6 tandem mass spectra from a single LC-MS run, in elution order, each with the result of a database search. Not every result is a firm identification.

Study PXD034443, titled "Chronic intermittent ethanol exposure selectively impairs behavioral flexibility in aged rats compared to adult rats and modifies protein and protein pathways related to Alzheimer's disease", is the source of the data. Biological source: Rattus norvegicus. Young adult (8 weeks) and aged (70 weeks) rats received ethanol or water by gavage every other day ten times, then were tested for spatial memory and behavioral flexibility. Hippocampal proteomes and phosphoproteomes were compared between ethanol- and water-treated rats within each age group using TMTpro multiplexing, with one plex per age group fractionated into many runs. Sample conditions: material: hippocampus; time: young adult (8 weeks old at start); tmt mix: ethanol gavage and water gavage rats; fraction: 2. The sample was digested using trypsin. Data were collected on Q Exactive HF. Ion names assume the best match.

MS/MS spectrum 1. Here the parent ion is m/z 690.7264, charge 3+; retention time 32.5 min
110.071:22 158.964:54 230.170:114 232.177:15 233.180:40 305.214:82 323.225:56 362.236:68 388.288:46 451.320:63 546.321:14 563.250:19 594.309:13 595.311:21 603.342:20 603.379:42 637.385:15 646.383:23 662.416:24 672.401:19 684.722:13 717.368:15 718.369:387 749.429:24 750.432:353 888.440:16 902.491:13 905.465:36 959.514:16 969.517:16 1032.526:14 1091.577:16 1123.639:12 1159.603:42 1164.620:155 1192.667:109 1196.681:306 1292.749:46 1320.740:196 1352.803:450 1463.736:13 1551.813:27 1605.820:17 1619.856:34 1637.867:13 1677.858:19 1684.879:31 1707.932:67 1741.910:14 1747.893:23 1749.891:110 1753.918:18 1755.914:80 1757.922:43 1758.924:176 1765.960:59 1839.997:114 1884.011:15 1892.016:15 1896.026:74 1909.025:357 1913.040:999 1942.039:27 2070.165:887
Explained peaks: {"451.320": "y1 +K(+304.21)", "637.385": "y3 +GE", "750.432": "y4 +P(+15.99)", "1352.803": "y7 +P(+15.99)GK(+304.21)", "362.236": "b1 +(+304.21)-G", "546.321": "b3 +PS", "603.342": "b4 +G", "718.369": "b5 +D", "888.440": "b7 +P(+15.99)G", "1320.740": "b8 +K(+304.21)", "1619.856": "b11 +P(+15.99)GE", "1292.749": "a8", "684.722": "prec-H2O^3", "2070.165": "prec", "603.379": "internal-P(+15.99)GK(+304.21)", "902.491": "internal-P(+15.99)GK(+304.21)P(+15.99)GE", "305.214": "whole tag"}
Candidate peptides:
1. (+304.21)-GPSGDP(+15.99)GK(+304.21)P(+15.99)GEK(+304.21): likely

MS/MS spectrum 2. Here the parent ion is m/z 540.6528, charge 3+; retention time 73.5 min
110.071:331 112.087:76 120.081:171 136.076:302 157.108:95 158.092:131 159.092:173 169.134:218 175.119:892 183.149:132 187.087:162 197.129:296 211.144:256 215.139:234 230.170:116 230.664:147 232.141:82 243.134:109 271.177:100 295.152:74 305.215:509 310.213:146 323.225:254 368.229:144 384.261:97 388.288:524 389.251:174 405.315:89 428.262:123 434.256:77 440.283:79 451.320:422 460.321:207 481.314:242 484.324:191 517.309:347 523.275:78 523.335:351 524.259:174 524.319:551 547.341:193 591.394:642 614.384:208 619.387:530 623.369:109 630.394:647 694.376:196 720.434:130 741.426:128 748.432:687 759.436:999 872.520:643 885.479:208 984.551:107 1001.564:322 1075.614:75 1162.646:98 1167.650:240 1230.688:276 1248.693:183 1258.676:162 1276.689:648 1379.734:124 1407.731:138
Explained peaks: {"175.119": "y1 +R", "389.251": "y3 +TL", "517.309": "y4 +Q", "630.394": "y5 +L", "759.436": "y6 +E", "872.520": "y7 +I", "1001.564": "y8 +E", "619.387": "b2 +K(+304.21)W", "748.432": "b3 +E", "157.108": "y1-H2O", "158.092": "y1-NH3", "271.177": "y2-NH3", "741.426": "y6-H2O", "405.315": "a1", "591.394": "a2", "720.434": "a3", "197.129": "internal-TL-H2O", "215.139": "internal-TL", "243.134": "internal-EI", "112.087": "immonium R-NH3", "159.092": "immonium W", "305.215": "whole tag"}
Candidate peptides:
1. K(+304.21)WEIELQTLR: confident

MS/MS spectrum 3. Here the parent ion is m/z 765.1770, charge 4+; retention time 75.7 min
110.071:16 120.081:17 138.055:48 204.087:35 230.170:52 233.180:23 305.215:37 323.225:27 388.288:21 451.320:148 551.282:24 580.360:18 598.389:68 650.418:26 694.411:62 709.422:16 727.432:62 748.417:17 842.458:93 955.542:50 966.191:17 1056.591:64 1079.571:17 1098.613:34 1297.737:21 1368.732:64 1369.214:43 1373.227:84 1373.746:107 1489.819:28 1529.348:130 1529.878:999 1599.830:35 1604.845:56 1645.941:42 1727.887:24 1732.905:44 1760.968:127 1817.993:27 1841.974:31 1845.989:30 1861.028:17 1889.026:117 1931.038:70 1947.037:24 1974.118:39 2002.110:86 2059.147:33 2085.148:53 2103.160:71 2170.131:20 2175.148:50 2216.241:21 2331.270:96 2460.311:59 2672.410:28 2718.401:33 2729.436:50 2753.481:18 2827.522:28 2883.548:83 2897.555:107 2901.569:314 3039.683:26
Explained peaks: {"451.320": "y1 +K(+304.21)", "598.389": "y2 +F", "727.432": "y3 +E", "842.458": "y4 +D", "955.542": "y5 +L", "1056.591": "y6 +T", "1297.737": "y8 +QI", "551.282": "b2 +(+304.21)-MD", "1098.613": "b4 +K(+304.21)N(+0.98)", "1645.941": "b6 +K(+304.21)D", "1760.968": "b7 +D", "1889.026": "b8 +Q", "2002.110": "b9 +I", "2103.160": "b10 +T", "2216.241": "b11 +L", "2331.270": "b12 +D", "2460.311": "b13 +E", "709.422": "y3-H2O", "2085.148": "b10-H2O", "1861.028": "a8", "1974.118": "a9", "1529.348": "prec^2", "120.081": "immonium F", "305.215": "whole tag"}
Candidate peptides:
1. (+304.21)-MDK(+304.21)N(+0.98)K(+304.21)DDQITLDEFK(+304.21): confident

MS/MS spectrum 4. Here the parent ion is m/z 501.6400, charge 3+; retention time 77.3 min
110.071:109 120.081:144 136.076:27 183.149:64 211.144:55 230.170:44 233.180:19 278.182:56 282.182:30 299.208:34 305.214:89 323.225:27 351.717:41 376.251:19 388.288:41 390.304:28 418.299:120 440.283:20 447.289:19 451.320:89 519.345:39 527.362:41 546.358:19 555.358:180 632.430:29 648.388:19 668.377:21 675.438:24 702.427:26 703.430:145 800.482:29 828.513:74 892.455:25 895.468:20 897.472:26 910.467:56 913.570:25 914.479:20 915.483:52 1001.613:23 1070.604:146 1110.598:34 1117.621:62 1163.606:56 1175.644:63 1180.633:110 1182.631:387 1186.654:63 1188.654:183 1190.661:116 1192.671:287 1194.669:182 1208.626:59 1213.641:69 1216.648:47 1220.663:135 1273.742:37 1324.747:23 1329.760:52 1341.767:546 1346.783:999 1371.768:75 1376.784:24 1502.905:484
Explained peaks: {"451.320": "y1 +K(+304.21)", "828.513": "y4 +LIE(+21.98)", "376.251": "b1 +(+304.21)-A", "447.289": "b2 +A", "546.358": "b3 +V", "1502.905": "prec", "305.214": "whole tag"}
Candidate peptides:
1. (+304.21)-AAVELIEK(+304.21) with a sodium ion in place of a proton (+21.982 Da); the site is not settled: unlikely

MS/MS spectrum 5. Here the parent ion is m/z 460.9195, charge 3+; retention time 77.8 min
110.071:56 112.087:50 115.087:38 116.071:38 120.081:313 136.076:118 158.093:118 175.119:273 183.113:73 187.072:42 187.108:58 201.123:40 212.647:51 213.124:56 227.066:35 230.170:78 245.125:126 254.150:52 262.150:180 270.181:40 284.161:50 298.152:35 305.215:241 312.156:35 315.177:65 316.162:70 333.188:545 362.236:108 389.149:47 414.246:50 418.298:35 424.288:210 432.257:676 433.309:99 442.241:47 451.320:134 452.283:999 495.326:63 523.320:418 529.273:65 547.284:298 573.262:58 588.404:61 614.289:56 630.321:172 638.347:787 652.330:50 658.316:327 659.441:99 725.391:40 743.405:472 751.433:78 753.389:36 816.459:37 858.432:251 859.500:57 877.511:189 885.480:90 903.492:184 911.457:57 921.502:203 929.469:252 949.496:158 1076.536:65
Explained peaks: nothing assigned
Candidate peptides: none found

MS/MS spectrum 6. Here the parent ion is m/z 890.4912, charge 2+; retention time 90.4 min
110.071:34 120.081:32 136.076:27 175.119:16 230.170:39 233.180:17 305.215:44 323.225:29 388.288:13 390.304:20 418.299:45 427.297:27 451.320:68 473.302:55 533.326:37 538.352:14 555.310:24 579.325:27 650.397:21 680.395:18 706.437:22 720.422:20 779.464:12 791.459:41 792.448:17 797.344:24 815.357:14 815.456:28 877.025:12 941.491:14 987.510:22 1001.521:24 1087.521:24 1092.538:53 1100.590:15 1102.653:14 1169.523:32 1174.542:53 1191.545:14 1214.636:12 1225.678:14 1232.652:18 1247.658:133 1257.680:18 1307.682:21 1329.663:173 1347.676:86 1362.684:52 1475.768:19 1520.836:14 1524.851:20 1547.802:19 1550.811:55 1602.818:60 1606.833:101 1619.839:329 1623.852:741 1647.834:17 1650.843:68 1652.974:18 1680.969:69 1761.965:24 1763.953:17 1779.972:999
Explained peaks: {"451.320": "y1 +K(+304.21)", "1001.521": "y6", "1247.658": "y8 +FV", "1362.684": "y9 +D", "418.299": "b1 +(+304.21)-I", "533.326": "b2 +D", "680.395": "b3 +F", "779.464": "b4 +V", "987.510": "b6 +GE(+21.98)", "1100.590": "b7 +L", "1214.636": "b8 +N", "1329.663": "b9 +D", "390.304": "a1", "1779.972": "prec", "120.081": "immonium F", "305.215": "whole tag"}
Candidate peptides:
1. (+304.21)-IDFVGELNDK(+304.21) with a sodium ion in place of a proton (+21.982 Da); the site is not settled: probable